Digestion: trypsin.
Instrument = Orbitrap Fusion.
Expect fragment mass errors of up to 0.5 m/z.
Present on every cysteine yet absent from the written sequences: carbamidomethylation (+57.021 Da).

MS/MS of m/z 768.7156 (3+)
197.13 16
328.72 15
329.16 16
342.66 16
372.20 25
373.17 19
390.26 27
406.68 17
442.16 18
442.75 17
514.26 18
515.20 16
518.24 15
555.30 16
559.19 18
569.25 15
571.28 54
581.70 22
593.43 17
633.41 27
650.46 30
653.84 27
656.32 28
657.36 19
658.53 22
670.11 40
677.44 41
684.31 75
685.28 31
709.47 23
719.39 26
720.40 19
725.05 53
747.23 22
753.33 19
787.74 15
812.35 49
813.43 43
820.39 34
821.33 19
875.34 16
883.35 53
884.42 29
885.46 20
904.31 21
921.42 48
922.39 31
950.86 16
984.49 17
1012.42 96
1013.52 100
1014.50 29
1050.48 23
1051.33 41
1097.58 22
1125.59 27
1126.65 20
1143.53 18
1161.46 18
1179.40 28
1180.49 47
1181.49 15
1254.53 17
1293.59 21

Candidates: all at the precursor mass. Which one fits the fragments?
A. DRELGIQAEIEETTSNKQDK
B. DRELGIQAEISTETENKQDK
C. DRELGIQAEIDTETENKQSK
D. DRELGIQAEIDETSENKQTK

The peptide is DRELGIQAEIEETTSNKQDK (A). The b and y ion matches total 19 for A, 15 for B, 12 for C and 13 for D.

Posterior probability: 0.99
Peak labels: 342.66 = b6^2, 390.26 = y3, 406.68 = b7^2, 442.16 = b8^2, 514.26 = b4, 518.24 = y4, 571.28 = b5, 656.32 = a6, 684.31 = b6, 685.28 = b6 M+1, 719.39 = y6, 747.23 = y13^2, 812.35 = b7, 820.39 = y7, 821.33 = y7 M+1, 883.35 = b8, 884.42 = b8 M+1, 921.42 = y8, 922.39 = y8 M+1, 984.49 = a9, 1012.42 = b9, 1050.48 = y9, 1125.59 = b10, 1126.65 = b10 M+1, 1161.46 = y10-H2O, 1179.40 = y10, 1254.53 = b11